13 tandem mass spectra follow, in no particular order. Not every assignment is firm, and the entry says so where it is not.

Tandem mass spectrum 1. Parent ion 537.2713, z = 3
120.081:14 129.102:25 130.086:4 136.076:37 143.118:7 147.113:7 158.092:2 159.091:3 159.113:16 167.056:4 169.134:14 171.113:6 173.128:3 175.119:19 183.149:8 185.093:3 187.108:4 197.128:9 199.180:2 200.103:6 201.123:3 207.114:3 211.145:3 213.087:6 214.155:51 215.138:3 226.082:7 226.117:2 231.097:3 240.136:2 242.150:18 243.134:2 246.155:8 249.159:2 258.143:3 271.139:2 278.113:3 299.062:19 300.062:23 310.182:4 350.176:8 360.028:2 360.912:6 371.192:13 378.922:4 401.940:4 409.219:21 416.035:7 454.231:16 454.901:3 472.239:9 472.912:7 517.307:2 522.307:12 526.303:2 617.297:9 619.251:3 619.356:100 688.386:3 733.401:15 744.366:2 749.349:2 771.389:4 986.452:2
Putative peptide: [+57.0215]-ALETYNQNPLYAR, 75%
Peaks accounted for: 619.356 y5, 214.155 a2, 136.076 imm Y, 409.219 y3, 175.119 y1, 242.150 b2, 454.231 b4-18, 733.401 y6, 371.192 b3, 522.307 y4, 472.239 b4, 617.297 b5-18, 183.149 int PL-28, 246.155 y2, 213.087 int ET-18, 310.182 y5^2, 215.138 int LE-28, 278.113 int YN, 231.097 int ET, 211.145 int PL, 243.134 int LE, 749.349 b6, 158.092 y1-17

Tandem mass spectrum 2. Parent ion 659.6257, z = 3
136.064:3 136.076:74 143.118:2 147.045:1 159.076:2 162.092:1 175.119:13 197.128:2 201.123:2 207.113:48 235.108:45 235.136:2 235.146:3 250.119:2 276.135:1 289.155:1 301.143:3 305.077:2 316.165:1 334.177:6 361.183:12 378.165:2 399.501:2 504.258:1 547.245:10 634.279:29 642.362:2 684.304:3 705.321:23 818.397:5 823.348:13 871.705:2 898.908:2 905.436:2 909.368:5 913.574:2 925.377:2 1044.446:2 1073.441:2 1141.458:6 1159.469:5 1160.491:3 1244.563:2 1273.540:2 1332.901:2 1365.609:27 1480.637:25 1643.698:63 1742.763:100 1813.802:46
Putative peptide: YAVYDFQYSLASGEGER with a sodium ion in place of a proton (+21.982 Da) (unlocalised), 90%
Peaks accounted for: 1742.763 y15, 136.076 imm Y, 1643.698 y14, 207.113 a2, 1813.802 y16, 235.108 b2, 634.279 y6, 1480.637 y13, 705.321 y7, 175.119 y1, 361.183 y3, 547.245 y5, 334.177 b3, 1141.458 b9-18, 1159.469 b9, 818.397 y8, 909.368 b7, 905.436 y9, 159.076 int AS, 201.123 int SL, 316.165 b3-18, 276.135 int FQ

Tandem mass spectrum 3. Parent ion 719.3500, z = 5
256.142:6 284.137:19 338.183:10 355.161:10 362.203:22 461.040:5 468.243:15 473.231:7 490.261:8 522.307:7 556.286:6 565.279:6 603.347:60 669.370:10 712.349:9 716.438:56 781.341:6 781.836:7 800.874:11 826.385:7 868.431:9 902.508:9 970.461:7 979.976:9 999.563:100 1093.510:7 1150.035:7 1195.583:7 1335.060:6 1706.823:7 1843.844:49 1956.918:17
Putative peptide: LASLHFPEDANVNDILDQAEVTYPWLLQSGAK plus a calcium ion in place of two protons (+37.947 Da), site not determined, 40%
Peaks accounted for: 999.563 y9, 603.347 y6, 716.438 y7, 1843.844 y16, 362.203 y4, 284.137 int PW, 1956.918 y17, 800.874 y14^2, 338.183 int SLH, 669.370 b6, 902.508 y8, 490.261 y5, 1195.583 b11, 473.231 y5-17, 1150.035 y20^2, 522.307 b5, 970.461 y17-17^2, 256.142 int PW-28

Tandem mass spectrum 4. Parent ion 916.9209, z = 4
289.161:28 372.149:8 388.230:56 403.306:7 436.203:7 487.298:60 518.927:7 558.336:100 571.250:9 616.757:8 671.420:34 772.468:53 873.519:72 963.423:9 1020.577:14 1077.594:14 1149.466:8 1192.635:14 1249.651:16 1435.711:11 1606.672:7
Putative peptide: ANGEAQTC[+57.0215]GPYTVTSSWSGQFGEGN[+0.9840]GFTTLAVVNR, 90%
Peaks accounted for: 558.336 y5, 873.519 y8, 487.298 y4, 388.230 y3, 772.468 y7, 671.420 y6, 289.161 y2, 1249.651 y12, 1192.635 y11, 1077.594 y10, 1020.577 y9, 1435.711 y14, 571.250 b6, 1149.466 b11, 372.149 b4, 1606.672 b16-18

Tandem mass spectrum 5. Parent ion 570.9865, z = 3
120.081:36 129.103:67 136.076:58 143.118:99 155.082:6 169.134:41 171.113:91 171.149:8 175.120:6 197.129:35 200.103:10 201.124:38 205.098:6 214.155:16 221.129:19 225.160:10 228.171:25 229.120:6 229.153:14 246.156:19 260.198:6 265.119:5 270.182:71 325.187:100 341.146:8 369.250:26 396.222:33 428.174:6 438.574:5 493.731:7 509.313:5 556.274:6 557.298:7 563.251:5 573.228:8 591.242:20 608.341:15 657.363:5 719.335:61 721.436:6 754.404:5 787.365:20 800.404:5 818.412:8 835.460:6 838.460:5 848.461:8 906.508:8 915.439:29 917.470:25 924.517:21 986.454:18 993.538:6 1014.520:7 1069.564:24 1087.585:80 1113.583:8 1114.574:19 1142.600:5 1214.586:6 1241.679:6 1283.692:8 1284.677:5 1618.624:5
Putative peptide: AVVVKPN[+0.9840]QSYPVQALP, 70%; else AVVVKPNQ[+0.9840]SYPVQALP, 20%
Peaks accounted for for the leading candidate: 325.187 int PVQ, 143.118 a2, 171.113 b2, 1087.585 b10, 270.182 b3, 136.076 imm Y, 396.222 int PVQA, 369.250 b4, 1069.564 b10-18, 924.517 b9, 591.242 int PN[+0.9840]QSY, 229.153 y2, 906.508 b9-18, 1283.692 b12, 341.146 int PN[+0.9840]Q, 509.313 int PVQAL

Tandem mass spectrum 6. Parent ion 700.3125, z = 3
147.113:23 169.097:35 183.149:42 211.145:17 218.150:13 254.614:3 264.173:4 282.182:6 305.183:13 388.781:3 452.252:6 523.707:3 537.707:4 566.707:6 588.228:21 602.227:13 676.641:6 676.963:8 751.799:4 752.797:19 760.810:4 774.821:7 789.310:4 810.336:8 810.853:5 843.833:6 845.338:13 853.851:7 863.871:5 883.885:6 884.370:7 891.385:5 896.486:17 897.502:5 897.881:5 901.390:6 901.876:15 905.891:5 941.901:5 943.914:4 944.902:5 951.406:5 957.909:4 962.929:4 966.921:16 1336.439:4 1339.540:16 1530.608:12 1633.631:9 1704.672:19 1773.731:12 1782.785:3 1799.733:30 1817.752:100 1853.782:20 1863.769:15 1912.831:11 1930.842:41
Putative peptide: APILAC[+57.0215]C[+57.0215]YSEPFTVFSAK with a calcium ion in place of two protons (+37.947 Da) (unlocalised), 90%
Peaks accounted for: 1817.752 y15, 183.149 int PI-28, 1930.842 y16, 169.097 b2, 1799.733 y15-18, 147.113 y1, 1704.672 y14, 211.145 int PI, 896.486 y8, 1863.769 b16-18, 305.183 y3, 218.150 y2, 1530.608 b13-18, 1912.831 y16-18, 1633.631 y13, 452.252 y4, 282.182 b3, 676.641 y17^3, 843.833 y14-18^2, 264.173 b3-18

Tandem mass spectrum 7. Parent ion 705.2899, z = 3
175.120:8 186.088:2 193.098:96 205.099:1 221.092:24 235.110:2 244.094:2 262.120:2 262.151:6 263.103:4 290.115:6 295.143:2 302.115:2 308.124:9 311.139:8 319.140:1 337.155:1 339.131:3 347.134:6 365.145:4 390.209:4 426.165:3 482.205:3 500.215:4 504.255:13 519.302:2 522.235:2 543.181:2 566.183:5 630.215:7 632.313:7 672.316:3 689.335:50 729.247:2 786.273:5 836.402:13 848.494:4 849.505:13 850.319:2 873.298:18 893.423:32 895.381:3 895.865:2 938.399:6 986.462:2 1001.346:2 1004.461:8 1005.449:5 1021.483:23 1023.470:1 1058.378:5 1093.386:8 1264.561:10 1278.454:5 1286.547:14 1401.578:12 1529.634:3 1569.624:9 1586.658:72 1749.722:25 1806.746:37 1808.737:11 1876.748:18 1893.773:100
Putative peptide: GYSGYGQDQDQGFGQNQSR + a sodium ion in place of a proton (+21.982 Da) (site open), 90%
Peaks accounted for: 1893.773 y17, 193.098 a2, 1586.658 y14, 689.335 y6, 1806.746 y16, 893.423 y8, 1749.722 y15, 221.092 b2, 1021.483 y9, 1876.748 y17-17, 1286.547 y11, 836.402 y7, 504.255 y4, 1401.578 y12, 308.124 b3, 1569.624 y14-17, 1093.386 b10, 175.120 y1, 1004.461 y9-17, 632.313 y5, 290.115 b3-18, 347.134 b4-18, 262.151 y2, 1278.454 b12, 365.145 b4, 390.209 y3, 1529.634 y13, 186.088 int GQ, 262.120 int GFG, 244.094 int QD, 205.099 int GF

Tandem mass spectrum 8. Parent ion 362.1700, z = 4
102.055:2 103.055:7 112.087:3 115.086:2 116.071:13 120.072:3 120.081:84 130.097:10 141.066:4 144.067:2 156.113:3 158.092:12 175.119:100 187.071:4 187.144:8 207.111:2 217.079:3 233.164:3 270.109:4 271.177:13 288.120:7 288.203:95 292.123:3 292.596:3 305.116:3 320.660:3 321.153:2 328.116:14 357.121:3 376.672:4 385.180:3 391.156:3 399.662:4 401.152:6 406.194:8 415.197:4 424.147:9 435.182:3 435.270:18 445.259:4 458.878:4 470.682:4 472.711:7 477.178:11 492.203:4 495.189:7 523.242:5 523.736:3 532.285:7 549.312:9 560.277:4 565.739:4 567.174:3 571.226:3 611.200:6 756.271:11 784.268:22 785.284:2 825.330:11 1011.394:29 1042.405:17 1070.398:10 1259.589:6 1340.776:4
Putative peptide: ADTLTDEINFLR plus a calcium ion in place of two protons (+37.947 Da), site not determined, 90%
Peaks accounted for: 175.119 y1, 288.203 y2, 120.081 imm F, 1011.394 b9, 784.268 b7, 435.270 y3, 271.177 y2-17, 158.092 y1-17, 756.271 a7, 549.312 y4, 406.194 y6-18^2, 288.120 b3, 472.711 y7^2, 532.285 y4-17, 1259.589 y10, 523.242 y8^2, 187.071 b2, 270.109 b3-18, 415.197 y6^2, 112.087 imm R-17

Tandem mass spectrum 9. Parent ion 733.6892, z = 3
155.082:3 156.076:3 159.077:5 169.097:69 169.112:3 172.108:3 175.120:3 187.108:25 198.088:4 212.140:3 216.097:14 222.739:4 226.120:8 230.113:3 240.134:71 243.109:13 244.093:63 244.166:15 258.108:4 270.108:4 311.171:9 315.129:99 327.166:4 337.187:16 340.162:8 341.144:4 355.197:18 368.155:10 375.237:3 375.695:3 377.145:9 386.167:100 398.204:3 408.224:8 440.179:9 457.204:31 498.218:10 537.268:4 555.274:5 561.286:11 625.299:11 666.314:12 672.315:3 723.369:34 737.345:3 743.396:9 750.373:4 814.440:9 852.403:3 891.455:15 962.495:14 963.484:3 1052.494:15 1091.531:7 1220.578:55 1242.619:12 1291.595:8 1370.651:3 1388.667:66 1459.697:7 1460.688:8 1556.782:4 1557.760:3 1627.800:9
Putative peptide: [+57.0215]-ADAAAPAPAAEEPKAEEPAPAAP, 40%
Peaks accounted for: 386.167 b4, 315.129 b3, 240.134 y3-18, 169.097 y2-18, 1388.667 y14-18, 244.093 b2, 457.204 b5, 187.108 y2, 355.197 y4, 337.187 y4-18, 216.097 a2, 962.495 y10-18, 625.299 b7, 368.155 b4-18, 498.218 int PAAEE, 1627.800 y17-18, 311.171 int AAAP, 1460.688 y15-17, 408.224 int PAPAA, 1459.697 y15-18, 555.274 int PKAEE, 258.108 int DAA, 537.268 int PAPAAE, 963.484 y10-17, 852.403 y9

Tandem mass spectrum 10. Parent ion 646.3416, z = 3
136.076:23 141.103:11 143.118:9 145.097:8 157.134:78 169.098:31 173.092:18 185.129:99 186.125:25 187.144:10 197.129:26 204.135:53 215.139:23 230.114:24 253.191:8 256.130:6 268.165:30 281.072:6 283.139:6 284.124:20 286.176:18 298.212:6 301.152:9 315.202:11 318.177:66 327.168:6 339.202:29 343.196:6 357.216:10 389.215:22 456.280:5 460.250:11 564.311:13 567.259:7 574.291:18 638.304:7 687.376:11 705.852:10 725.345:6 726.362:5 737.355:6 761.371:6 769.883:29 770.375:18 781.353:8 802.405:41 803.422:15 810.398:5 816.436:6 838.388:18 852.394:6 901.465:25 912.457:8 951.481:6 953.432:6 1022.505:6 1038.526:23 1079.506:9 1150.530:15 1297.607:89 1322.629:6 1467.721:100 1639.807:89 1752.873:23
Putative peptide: not identified

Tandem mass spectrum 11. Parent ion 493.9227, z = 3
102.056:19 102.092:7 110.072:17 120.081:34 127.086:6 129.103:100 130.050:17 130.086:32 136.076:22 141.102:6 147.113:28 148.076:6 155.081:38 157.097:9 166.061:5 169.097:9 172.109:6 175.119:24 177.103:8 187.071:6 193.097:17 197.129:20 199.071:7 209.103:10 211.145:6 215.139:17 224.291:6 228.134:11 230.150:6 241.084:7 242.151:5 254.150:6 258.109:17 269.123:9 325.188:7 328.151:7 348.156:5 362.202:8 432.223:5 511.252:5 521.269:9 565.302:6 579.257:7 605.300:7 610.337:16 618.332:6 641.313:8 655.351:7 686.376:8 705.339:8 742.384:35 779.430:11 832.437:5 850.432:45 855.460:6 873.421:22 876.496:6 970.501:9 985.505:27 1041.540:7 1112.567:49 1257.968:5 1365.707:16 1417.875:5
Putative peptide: GGPGVAADISH[+57.0215]VNTK, 75%
Peaks accounted for: 129.103 y1-18, 1112.567 y10, 742.384 y6, 130.086 y1-17, 147.113 y1, 258.109 int AAD, 110.072 imm H, 1365.707 y13, 228.134 int GVA, 970.501 y8, 521.269 y9^2, 269.123 b4, 362.202 y3, 655.351 y5, 1041.540 y9, 325.188 int PGVA, 230.150 y2-18, 855.460 y7, 254.150 int PGV, 242.151 int VAA, 511.252 int PGVAAD

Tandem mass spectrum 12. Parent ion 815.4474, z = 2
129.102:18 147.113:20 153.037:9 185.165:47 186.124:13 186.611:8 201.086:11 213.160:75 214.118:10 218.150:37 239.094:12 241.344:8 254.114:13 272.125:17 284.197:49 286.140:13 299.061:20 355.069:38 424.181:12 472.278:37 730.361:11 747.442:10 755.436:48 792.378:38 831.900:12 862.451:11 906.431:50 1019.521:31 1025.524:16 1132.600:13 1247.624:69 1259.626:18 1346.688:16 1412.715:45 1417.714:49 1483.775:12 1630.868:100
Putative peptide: VLAVDLLNPSPAAEAK, carrying a sodium ion in place of a proton (+21.982 Da) at an undetermined site, 90%
Peaks accounted for: 213.160 b2, 1247.624 y12, 906.431 y9, 1417.714 y14, 284.197 b3, 185.165 a2, 792.378 y8, 218.150 y2, 1019.521 y10, 147.113 y1, 129.102 y1-18, 1346.688 y13, 1132.600 y11, 286.140 int AVD, 1483.775 b15

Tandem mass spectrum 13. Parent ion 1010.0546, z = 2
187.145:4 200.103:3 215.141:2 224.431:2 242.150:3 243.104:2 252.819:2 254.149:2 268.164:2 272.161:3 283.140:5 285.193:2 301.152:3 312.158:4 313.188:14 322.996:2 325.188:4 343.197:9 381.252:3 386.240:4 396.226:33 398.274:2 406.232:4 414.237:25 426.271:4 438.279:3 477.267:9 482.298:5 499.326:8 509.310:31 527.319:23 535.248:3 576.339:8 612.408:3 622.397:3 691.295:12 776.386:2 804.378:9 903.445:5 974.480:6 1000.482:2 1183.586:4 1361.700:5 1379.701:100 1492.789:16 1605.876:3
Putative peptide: no peptide assigned

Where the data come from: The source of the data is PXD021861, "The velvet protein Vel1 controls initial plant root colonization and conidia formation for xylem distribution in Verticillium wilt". The biological material was derived from Verticillium dahliae JR2. Digestion protease: trypsin. Which instrument? Q Exactive HF. Charge deconvolution was applied to those fragments whose charge was readable.